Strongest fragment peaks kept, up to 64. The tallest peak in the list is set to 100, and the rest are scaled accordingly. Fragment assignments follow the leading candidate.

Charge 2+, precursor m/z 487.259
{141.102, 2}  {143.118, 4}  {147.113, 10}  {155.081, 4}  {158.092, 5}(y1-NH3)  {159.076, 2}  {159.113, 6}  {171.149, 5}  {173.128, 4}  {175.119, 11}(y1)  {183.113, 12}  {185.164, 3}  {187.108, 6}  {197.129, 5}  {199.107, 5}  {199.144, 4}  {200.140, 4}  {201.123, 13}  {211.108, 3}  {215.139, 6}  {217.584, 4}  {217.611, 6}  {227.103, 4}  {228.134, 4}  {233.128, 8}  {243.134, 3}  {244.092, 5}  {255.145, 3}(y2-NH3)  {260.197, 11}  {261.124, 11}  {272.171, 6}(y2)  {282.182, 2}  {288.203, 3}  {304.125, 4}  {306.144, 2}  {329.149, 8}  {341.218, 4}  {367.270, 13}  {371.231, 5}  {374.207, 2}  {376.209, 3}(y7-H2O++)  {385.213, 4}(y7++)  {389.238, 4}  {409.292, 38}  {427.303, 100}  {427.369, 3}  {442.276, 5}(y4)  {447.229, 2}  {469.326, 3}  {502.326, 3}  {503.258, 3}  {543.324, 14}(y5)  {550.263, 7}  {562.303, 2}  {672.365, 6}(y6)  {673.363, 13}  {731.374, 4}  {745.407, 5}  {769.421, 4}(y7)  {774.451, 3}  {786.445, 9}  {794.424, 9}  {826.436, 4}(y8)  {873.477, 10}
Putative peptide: FGPETAVPR (90%)
Mods: none
Chemical formula: C44H68N12O13
Calculated monoisotopic mass: 972.5029 Da
Cleavages seen: 7 of 8
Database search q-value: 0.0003
Taxon: Bos taurus
Measured neutral mass: 972.503 Da
Residues the ladder does not order: A6-V7

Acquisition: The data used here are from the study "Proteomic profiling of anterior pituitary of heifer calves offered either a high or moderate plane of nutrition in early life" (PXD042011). Origin (species): Bos taurus. Sample details: material: anterior pituitary; time: 21 weeks of age. Digestion enzyme: trypsin. The instrument was Q Exactive HF, and the fragmentation method was HCD.